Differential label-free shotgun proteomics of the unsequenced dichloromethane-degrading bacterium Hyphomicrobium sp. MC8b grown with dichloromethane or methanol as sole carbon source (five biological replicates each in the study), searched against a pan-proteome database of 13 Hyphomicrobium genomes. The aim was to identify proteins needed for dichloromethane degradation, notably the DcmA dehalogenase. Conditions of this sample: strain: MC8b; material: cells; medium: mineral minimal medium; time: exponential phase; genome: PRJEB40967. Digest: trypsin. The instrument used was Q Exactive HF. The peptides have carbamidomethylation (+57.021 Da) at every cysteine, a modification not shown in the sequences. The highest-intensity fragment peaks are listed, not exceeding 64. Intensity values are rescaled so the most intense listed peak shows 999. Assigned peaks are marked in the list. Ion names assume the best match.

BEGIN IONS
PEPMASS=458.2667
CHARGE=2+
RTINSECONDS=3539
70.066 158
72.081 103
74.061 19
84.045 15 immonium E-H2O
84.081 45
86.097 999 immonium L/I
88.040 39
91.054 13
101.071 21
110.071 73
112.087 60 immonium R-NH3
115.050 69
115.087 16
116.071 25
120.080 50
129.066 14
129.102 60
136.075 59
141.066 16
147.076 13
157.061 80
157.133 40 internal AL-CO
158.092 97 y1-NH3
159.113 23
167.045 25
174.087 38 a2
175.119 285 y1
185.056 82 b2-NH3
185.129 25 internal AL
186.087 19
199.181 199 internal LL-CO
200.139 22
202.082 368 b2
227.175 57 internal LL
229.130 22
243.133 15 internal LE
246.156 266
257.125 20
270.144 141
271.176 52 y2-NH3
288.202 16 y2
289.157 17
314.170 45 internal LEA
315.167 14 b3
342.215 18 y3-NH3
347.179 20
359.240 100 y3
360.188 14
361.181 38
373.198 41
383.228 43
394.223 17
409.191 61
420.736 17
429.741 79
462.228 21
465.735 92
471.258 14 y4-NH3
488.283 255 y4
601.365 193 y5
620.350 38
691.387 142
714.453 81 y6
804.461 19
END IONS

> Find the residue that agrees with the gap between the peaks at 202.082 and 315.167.
Gap of 113.085 observed, consistent with residue mass 113.084 for leucine or isoleucine (L/I).

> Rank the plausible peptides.
SNLLEALR
Posterior probability: 99%
Other contenders: -

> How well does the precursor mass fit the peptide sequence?
Error +0.3 ppm vs. calculated m/z 458.2665.